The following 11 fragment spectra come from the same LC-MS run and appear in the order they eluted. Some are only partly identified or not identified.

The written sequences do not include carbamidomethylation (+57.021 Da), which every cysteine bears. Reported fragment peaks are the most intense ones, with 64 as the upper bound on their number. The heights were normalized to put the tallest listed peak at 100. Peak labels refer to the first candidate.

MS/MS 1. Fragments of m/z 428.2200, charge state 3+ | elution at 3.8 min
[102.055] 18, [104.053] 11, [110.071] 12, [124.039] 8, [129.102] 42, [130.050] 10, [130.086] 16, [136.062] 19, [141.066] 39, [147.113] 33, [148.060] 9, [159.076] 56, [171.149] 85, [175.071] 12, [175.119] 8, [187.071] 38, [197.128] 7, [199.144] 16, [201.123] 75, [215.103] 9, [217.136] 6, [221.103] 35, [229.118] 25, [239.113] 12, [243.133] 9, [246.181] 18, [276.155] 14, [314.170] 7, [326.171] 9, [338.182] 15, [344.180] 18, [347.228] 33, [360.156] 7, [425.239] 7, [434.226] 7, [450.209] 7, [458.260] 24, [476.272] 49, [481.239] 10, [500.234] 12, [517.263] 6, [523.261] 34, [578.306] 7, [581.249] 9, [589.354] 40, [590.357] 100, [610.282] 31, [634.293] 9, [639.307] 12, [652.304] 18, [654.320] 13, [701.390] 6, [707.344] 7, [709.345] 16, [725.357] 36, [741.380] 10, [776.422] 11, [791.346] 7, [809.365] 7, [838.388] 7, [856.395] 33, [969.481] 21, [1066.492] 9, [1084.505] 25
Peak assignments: nothing assigned
Peptide: no peptide assigned

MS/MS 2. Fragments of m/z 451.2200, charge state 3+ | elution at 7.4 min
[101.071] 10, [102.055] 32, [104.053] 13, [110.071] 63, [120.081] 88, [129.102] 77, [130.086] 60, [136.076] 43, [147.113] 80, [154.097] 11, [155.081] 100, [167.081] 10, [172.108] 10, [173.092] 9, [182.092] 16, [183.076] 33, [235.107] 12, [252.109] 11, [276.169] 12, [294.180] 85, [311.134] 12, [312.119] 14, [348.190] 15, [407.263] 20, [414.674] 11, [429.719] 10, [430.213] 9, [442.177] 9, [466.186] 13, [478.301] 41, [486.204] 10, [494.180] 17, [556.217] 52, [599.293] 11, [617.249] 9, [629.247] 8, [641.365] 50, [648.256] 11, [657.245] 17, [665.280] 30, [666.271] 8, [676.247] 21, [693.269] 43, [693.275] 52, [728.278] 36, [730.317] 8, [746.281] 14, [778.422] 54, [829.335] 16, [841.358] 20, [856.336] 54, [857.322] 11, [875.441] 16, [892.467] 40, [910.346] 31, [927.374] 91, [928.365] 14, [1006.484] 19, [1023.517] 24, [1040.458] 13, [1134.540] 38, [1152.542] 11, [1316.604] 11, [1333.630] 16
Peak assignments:
mz,ion
101.071,a1
102.055,immonium E
104.053,immonium M
110.071,immonium H
120.081,immonium F
129.102,y1-H2O
130.086,y1-NH3
136.076,immonium Y
147.113,y1
172.108,a2
182.092,b2-H2O
183.076,b2-NH3
235.107,internal YA
252.109,internal NH
276.169,y2-H2O
294.180,y2
311.134,b3-H2O
312.119,b3-NH3
348.190,internal YAL
407.263,y3
442.177,b4-H2O
478.301,y4
556.217,b5-H2O
641.365,y5
693.275,b6-H2O
778.422,y6
856.336,b7-H2O
857.322,b7-NH3
875.441,y7-NH3
892.467,y7
927.374,b8-H2O
928.365,b8-NH3
1006.484,y8-NH3
1040.458,b9-H2O
1134.540,y9-H2O
1152.542,y9
Peptide: QAEMNHYALFK
Confidence: 99%

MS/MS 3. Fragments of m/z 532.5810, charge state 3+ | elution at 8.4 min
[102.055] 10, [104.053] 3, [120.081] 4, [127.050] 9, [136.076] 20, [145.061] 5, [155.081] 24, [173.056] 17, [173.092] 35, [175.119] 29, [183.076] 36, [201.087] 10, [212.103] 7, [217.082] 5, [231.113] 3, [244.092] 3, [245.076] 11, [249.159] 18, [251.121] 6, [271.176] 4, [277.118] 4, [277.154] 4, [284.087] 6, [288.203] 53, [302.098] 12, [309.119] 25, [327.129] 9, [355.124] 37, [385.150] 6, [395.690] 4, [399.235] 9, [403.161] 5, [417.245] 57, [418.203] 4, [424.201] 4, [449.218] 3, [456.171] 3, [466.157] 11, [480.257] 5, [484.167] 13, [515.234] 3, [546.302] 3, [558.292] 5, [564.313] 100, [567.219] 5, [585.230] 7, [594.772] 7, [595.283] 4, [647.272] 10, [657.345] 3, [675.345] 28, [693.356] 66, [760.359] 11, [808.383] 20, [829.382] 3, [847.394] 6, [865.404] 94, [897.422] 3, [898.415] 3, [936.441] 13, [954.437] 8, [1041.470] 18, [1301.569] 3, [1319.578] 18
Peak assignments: nothing assigned
Peptide: none found

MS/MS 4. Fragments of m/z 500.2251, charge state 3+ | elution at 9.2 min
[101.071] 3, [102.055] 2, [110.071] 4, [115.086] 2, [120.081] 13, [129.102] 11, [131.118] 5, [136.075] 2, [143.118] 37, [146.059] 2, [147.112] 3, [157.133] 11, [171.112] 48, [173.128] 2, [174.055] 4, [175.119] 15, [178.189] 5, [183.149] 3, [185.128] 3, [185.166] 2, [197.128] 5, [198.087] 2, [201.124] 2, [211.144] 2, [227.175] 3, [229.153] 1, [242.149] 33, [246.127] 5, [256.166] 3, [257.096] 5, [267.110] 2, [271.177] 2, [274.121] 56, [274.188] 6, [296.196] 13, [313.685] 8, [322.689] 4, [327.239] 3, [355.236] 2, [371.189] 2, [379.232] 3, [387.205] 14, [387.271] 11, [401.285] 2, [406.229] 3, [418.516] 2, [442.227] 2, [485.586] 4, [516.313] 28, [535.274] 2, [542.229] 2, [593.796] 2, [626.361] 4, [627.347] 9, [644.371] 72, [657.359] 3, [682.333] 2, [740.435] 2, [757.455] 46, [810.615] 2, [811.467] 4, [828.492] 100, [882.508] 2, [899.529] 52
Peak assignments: nothing assigned
Peptide: no reliable match
Some peaks fit a peptide that may have been co-isolated: VAALQEIVR, 2+, precursor 499.80. Ions: b2 171.112, y1 175.119, b3 242.149, y2 274.188, b4 355.236, y3 387.271, y4 516.313, y5 644.371, y6 757.455, y7 828.492, y8 899.529

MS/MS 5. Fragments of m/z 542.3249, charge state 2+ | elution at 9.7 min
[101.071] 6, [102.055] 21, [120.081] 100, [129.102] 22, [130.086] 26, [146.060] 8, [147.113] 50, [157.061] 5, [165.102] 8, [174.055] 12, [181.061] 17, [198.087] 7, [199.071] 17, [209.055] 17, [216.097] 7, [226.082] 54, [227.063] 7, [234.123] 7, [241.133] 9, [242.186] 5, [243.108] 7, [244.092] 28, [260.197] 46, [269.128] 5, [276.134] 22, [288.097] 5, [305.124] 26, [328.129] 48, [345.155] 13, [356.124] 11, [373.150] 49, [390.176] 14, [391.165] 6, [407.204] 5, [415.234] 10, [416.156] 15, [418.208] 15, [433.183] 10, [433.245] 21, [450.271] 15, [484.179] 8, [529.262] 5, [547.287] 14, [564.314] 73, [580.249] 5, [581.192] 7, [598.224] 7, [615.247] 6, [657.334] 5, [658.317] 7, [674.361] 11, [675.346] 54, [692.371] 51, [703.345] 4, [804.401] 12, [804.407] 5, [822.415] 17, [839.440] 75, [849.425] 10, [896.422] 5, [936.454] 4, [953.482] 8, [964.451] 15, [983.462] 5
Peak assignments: nothing assigned
Peptide: unassigned

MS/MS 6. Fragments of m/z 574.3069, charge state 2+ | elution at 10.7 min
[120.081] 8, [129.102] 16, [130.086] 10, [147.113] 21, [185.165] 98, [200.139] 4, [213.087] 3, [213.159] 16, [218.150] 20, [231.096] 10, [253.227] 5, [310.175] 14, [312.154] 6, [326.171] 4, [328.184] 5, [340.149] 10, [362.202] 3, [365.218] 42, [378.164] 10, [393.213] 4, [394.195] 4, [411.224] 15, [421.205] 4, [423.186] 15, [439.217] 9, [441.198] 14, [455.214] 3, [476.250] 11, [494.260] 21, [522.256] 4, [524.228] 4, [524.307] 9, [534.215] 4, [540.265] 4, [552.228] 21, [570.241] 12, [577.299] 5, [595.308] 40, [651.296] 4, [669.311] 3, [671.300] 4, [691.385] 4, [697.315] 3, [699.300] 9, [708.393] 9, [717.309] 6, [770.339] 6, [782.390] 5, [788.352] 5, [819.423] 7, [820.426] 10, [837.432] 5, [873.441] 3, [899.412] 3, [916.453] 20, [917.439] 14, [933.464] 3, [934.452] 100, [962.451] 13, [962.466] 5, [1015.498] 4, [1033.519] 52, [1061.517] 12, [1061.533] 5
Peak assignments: nothing assigned
Peptide: no peptide assigned

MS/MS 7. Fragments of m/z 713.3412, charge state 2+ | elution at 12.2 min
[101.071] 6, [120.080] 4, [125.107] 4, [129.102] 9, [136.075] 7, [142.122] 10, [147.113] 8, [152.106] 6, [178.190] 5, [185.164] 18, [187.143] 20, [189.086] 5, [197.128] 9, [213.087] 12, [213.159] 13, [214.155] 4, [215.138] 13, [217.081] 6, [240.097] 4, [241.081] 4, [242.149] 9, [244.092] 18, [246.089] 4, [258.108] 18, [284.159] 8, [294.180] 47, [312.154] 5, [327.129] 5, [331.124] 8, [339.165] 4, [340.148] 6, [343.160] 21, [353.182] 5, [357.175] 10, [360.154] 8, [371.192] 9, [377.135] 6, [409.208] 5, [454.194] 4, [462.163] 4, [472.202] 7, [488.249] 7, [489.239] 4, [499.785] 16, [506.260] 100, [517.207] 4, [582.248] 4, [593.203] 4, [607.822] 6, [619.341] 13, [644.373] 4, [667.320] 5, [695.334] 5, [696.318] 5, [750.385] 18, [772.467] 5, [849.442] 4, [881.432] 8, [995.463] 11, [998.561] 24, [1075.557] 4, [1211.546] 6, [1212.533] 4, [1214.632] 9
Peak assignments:
mz,ion
120.080,immonium F
129.102,y1-H2O
147.113,y1
187.143,a2
189.086,internal TS
197.128,b2-H2O
213.087,internal PD
215.138,b2
217.081,internal SE
244.092,internal EN
246.089,internal NM
284.159,b3-H2O
294.180,y2
331.124,internal SEN
360.154,internal PDF
409.208,y3
462.163,internal SENM
488.249,y4-H2O
489.239,y4-NH3
506.260,y4
619.341,y5
750.385,y6
881.432,y7
995.463,y8
1211.546,y10
Peptide: LTSENMMIPDFK
Confidence: 99%

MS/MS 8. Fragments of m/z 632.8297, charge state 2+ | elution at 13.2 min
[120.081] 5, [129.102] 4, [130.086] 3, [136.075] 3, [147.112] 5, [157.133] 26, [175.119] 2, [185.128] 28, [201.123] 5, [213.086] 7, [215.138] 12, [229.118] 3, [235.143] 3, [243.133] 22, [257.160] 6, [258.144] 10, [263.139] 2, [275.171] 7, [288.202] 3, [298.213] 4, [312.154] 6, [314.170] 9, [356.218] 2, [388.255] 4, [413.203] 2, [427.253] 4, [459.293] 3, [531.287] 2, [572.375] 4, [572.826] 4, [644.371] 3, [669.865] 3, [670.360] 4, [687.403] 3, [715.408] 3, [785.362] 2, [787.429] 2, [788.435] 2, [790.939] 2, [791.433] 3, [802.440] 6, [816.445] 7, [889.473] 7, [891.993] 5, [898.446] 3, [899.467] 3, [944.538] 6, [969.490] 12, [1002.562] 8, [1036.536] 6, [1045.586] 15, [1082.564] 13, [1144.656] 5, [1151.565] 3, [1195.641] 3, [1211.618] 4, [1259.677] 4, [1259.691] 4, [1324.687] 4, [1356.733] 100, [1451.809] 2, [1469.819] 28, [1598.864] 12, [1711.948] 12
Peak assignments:
mz,ion
120.081,immonium F
175.119,y1
201.123,a2
229.118,b2
288.202,y2
531.287,y4
644.371,y5
715.408,y6
802.440,y7
889.473,y8
1036.536,y9
1151.565,y10
Peptide: LDFSSAIQDIR
Confidence: 90%

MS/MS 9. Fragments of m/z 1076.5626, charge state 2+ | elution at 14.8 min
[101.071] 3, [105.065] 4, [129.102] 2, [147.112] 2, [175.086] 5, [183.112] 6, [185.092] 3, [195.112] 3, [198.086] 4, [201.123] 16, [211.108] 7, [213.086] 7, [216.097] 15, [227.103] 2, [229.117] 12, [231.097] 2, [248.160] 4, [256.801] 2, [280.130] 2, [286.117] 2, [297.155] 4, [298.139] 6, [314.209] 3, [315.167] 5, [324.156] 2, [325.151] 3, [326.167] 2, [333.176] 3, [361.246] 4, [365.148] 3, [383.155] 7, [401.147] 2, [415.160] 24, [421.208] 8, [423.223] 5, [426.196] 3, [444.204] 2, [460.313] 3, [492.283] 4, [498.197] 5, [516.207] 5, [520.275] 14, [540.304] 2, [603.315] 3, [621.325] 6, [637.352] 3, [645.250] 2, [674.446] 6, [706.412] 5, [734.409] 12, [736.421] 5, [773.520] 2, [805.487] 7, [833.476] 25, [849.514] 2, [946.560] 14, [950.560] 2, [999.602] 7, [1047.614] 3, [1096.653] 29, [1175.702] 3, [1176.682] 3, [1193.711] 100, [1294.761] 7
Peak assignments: nothing assigned
Peptide: not identified

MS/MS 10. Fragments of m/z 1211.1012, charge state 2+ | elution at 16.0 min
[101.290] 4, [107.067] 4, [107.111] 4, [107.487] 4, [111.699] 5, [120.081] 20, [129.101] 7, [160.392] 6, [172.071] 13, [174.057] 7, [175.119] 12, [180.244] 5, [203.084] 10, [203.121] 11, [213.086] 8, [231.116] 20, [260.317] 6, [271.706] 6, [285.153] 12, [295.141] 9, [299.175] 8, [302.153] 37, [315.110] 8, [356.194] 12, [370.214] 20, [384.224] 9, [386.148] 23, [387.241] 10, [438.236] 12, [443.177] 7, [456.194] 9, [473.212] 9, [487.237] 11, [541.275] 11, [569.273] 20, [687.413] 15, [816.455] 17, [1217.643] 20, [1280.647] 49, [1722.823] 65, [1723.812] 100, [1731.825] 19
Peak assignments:
mz,ion
120.081,immonium F
172.071,internal NG
175.119,y1
203.084,internal MA
203.121,a2
231.116,b2
302.153,b3
356.194,internal AING
443.177,internal PTED
569.273,b6-NH3
687.413,y6
816.455,y7
1280.647,y11
1722.823,y15
Peptide: VMAINGIPTEDSTFEEASQLLR
Confidence: 90%

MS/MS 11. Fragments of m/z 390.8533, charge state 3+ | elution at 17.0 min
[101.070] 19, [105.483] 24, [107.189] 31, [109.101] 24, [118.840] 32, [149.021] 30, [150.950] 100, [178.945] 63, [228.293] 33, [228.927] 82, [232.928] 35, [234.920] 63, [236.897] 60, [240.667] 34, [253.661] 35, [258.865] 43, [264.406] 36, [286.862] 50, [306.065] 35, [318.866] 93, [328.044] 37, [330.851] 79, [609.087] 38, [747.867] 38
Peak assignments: nothing assigned
Peptide: unidentified

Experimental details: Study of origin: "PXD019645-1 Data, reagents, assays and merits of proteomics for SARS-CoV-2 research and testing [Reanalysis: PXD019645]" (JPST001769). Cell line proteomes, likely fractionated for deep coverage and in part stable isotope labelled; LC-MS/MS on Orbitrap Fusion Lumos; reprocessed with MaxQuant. Peptides were produced with trypsin as the protease. Which instrument? Orbitrap Fusion Lumos.